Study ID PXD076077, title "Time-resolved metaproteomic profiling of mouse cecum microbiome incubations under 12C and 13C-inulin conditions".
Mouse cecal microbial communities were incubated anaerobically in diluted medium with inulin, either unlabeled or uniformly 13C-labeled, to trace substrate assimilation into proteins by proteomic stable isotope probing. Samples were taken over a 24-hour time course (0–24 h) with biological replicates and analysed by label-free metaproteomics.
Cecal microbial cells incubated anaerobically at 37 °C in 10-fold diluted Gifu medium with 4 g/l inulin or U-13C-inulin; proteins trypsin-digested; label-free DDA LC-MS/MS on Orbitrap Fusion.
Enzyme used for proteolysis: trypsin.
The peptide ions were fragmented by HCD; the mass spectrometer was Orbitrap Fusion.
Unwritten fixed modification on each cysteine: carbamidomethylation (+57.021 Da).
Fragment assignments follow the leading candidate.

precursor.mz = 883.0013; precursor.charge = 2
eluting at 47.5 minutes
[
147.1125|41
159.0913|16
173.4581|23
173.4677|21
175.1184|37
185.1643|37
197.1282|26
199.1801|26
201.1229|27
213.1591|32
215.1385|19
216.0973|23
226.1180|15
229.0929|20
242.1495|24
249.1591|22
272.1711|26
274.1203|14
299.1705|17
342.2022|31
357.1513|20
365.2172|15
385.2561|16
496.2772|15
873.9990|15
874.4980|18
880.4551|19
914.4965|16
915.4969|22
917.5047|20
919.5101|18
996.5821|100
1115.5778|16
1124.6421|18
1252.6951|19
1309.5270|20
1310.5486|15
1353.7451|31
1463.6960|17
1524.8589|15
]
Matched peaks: y1 at 175.1184; b2 at 242.1495; y2 at 272.1711; b3 at 299.1705; y3 at 385.2561; b5-NH3 at 496.2772; precursor-H2O++ at 873.9990; precursor-H2O++ isotope at 874.4980; y9 at 996.5821; y10 at 1124.6421; y11 at 1252.6951; y12 at 1353.7451
ID: QLGLTQQPVTSQVLPR 99%
Molecular formula: C77H133N23O24 | Theoretical neutral mass: 1763.9894 Da | Error: -0.8 ppm | Intensity explained: 36% | Cleavages seen: 9 of 15 | Precursor neutral mass: 1763.988 Da